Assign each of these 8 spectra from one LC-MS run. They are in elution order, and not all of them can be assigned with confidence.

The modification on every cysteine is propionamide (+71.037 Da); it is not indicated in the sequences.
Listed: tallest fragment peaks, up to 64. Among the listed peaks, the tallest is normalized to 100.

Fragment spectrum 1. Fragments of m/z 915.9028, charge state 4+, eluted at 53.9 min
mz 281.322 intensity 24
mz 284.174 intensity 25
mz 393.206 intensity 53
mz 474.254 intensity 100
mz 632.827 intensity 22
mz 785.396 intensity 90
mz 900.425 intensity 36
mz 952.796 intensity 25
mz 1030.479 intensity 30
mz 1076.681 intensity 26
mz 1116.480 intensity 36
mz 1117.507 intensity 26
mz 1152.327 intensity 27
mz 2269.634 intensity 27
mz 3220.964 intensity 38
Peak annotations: 393.206 = y7^2, 474.254 = y4, 785.396 = y7, 900.425 = y8
Peptide call: DTEGENSQSFQGGEQGHQLPSESLSEDPVDPETK at M+2
Estimated probability: 45%
Other contenders: DTEGEN(deam)SQSFQGGEQGHQLPSESLSEDPVDPETK at M+1 (5%)
Either deamidation, or the instrument picked a heavier isotope.

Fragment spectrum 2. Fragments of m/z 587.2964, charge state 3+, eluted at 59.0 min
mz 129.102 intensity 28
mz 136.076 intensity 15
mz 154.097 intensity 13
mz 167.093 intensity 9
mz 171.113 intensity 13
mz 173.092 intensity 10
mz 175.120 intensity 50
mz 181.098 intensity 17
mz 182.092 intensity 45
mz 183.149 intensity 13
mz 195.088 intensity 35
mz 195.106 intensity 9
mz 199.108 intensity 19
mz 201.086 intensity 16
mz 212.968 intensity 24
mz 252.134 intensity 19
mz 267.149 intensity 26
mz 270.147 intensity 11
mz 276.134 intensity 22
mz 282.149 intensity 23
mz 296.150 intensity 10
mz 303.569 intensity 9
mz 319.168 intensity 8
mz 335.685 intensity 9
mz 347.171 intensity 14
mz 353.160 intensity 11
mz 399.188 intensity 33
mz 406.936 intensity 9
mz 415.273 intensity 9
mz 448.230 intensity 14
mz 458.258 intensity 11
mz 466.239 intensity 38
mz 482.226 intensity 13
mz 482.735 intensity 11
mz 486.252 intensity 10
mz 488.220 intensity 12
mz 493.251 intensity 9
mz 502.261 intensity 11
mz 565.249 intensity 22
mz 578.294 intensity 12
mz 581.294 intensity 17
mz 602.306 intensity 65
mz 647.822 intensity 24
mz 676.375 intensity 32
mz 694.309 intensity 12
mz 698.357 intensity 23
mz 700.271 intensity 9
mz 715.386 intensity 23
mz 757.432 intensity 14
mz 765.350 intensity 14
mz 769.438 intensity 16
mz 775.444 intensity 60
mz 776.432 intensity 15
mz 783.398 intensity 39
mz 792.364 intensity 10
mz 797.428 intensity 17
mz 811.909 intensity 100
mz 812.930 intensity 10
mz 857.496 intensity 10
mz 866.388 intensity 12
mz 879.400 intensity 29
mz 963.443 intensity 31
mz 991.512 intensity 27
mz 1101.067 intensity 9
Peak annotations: -
Peptide call: not identified

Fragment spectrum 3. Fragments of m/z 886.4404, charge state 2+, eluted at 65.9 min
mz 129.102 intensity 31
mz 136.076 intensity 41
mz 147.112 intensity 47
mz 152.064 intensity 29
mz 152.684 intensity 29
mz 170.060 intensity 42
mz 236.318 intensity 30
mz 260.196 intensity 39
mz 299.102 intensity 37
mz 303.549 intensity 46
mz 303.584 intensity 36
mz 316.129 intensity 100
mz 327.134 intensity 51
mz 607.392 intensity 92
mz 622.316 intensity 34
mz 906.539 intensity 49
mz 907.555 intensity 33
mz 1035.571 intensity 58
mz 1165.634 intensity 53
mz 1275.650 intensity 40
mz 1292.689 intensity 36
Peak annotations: 129.102 = y1-H2O, 136.076 = immonium Y, 147.112 = y1, 260.196 = y2, 316.129 = b2, 607.392 = y5, 906.539 = y8, 1035.571 = y9, 1275.650 = y11-NH3, 1292.689 = y11
Peptide call: WEYQEEGELPHLLK at M+1
Estimated probability: 99%

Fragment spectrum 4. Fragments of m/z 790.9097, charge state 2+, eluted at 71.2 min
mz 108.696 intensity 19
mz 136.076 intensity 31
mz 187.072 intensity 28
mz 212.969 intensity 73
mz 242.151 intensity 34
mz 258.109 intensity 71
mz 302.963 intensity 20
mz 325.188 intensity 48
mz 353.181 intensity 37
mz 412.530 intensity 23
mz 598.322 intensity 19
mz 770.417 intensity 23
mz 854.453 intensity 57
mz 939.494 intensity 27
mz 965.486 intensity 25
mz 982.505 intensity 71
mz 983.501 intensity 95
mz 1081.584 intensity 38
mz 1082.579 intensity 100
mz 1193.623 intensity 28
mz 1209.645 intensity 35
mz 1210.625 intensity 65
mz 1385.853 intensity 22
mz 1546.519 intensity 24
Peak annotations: 187.072 = b2, 242.151 = int. IQ, 258.109 = b3, 353.181 = b4-H2O, 598.322 = b6, 854.453 = y7, 965.486 = y8-H2O, 983.501 = y8, 1082.579 = y9, 1210.625 = y10
Peptide call: EGAIQVQ(deam)GQSLFFR
Estimated probability: 40%
Other contenders: EGAIQVQGQSLFFR at M+1 (35%); EGAIQ(deam)VQGQSLFFR (15%)

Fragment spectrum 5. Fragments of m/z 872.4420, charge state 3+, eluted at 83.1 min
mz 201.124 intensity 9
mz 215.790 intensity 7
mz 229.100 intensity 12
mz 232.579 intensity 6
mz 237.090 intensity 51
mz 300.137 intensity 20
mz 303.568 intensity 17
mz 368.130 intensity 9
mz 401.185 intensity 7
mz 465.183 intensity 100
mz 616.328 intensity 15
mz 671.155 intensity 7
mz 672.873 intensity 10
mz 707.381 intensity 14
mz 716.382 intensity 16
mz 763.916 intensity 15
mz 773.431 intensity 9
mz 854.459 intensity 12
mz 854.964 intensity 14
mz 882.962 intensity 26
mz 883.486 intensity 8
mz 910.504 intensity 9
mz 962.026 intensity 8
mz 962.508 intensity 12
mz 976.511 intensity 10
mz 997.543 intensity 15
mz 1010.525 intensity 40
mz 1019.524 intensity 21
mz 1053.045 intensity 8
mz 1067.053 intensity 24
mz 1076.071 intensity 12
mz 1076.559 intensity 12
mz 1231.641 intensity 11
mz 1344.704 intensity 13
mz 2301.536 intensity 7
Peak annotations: 201.124 = int. LS, 229.100 = int. PM, 237.090 = y2, 300.137 = int. PMA, 368.130 = y3, 401.185 = y4-CH4SO, 465.183 = y4, 616.328 = b11^2, 672.873 = b12^2, 707.381 = b13-H2O^2, 716.382 = b13^2, 763.916 = b14-H2O^2, 854.459 = b15^2, 854.964 = b15^2 M+1, 882.962 = b16^2, 910.504 = b8, 997.543 = b9, 1010.525 = b18-H2O^2, 1019.524 = b18^2, 1067.053 = b19-H2O^2, 1076.071 = b19^2, 1231.641 = b11
Peptide call: NTTLNRPLSPHISIYGWSLPMAM(ox)
Estimated probability: 95%

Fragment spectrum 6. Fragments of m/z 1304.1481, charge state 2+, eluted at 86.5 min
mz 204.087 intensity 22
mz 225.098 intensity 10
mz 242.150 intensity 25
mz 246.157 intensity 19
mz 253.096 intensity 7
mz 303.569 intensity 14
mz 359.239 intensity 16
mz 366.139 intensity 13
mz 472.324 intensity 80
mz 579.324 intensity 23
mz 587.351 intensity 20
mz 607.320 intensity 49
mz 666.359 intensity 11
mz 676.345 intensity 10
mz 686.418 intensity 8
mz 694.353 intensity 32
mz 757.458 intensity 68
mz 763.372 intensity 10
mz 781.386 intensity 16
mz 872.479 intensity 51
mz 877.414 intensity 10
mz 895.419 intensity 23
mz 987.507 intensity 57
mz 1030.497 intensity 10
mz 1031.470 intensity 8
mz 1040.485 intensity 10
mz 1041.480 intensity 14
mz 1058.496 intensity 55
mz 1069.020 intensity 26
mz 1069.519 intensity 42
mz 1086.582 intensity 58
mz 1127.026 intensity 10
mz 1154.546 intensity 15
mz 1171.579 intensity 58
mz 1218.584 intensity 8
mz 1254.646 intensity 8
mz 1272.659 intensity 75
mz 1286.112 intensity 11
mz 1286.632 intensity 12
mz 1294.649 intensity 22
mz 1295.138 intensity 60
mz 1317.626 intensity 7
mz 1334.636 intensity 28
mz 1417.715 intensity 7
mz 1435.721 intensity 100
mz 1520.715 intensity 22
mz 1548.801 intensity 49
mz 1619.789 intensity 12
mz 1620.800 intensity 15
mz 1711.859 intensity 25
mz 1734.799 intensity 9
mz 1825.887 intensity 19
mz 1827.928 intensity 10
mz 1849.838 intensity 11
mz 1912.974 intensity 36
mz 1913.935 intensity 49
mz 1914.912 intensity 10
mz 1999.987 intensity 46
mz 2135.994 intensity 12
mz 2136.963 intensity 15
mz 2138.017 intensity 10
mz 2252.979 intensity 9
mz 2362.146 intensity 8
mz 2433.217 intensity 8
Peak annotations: 225.098 = int. HS, 242.150 = b3, 246.157 = y2, 359.239 = y3, 472.324 = y4, 579.324 = a6, 587.351 = y5, 607.320 = b6, 666.359 = a7, 676.345 = b7-H2O, 686.418 = y6, 694.353 = b7, 757.458 = y7, 763.372 = b8-H2O, 781.386 = b8, 872.479 = y8, 877.414 = b9-H2O, 895.419 = b9, 987.507 = y9, 1030.497 = a10, 1040.485 = b10-H2O, 1041.480 = b10-NH3, 1058.496 = b10, 1069.020 = y18^2, 1069.519 = y18^2 M+1, 1086.582 = y10, 1154.546 = b11-NH3, 1171.579 = b11, 1218.584 = y21^2, 1254.646 = y11-H2O, 1272.659 = y11, 1294.649 = precursor-H2O^2, 1295.138 = precursor-NH3^2, 1317.626 = b12-NH3, 1334.636 = b12, 1417.715 = y12-H2O, 1435.721 = y12, 1520.715 = b13, 1548.801 = y13, 1619.789 = b14, 1620.800 = b14 M+1, 1711.859 = y14, 1734.799 = b15, 1825.887 = y15, 1849.838 = b16, 1912.974 = y16, 1999.987 = y17
Peptide call: GLALDHSSNYIYWVDDAVDLIAR at M+1
Estimated probability: 99%

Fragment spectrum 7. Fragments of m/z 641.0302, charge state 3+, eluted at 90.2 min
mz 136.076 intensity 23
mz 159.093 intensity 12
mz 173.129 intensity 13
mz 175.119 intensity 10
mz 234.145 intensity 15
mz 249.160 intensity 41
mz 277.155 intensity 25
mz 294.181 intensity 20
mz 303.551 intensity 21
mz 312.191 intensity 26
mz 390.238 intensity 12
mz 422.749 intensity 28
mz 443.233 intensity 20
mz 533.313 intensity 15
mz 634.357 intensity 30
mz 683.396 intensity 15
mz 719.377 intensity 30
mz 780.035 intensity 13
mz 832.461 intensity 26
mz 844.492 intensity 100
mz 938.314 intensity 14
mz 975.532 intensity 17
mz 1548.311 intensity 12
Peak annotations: 136.076 = immonium Y, 159.093 = immonium W, 234.145 = y2, 249.160 = a2, 277.155 = b2, 294.181 = int. IPT-H2O, 312.191 = int. IPT, 390.238 = b3, 422.749 = y7^2, 443.233 = int. PTIM, 533.313 = y4, 634.357 = y5, 832.461 = b7, 844.492 = y7, 975.532 = y8
Peptide call: YIIPTIMLMPLTWLSK at M+1
Estimated probability: 99%

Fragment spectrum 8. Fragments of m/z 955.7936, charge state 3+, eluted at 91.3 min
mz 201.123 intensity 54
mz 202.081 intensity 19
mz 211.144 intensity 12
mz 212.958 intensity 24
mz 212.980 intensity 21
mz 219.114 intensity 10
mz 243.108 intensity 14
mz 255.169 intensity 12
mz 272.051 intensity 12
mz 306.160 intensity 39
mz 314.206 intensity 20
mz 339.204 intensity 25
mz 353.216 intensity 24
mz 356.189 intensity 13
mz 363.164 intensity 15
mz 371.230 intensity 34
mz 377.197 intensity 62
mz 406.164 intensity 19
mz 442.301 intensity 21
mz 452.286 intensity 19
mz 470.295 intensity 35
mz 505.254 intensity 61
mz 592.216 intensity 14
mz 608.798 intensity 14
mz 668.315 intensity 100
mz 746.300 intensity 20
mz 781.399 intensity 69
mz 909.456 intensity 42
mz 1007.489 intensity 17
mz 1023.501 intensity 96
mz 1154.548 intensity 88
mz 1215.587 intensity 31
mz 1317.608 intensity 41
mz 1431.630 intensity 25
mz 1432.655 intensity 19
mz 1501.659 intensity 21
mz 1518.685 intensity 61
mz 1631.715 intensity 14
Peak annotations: 201.123 = b2, 202.081 = int. SN, 243.108 = int. NQ, 306.160 = y2, 314.206 = b3, 353.216 = b4-H2O, 356.189 = int. NQL, 363.164 = int. YQA, 371.230 = b4, 377.197 = y3, 442.301 = a5, 452.286 = b5-H2O, 470.295 = b5, 505.254 = y4, 668.315 = y5, 781.399 = y6, 909.456 = y7, 1023.501 = y8, 1154.548 = y9, 1215.587 = b12-H2O, 1317.608 = y10, 1431.630 = y11, 1501.659 = y12-NH3, 1518.685 = y12
Peptide call: SLLGVFEEDATAISNYMNQLYQAMR at M+1
Estimated probability: 99%

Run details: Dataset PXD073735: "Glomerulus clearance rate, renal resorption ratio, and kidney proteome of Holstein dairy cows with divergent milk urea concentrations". The sample analysed here came from Bos taurus. Recorded for this sample: strain: German Holstein; material: kidney cortex and medulla; medium: total mixed ration, 15% crude protein. Enzyme: trypsin. Instrument | Q Exactive HF.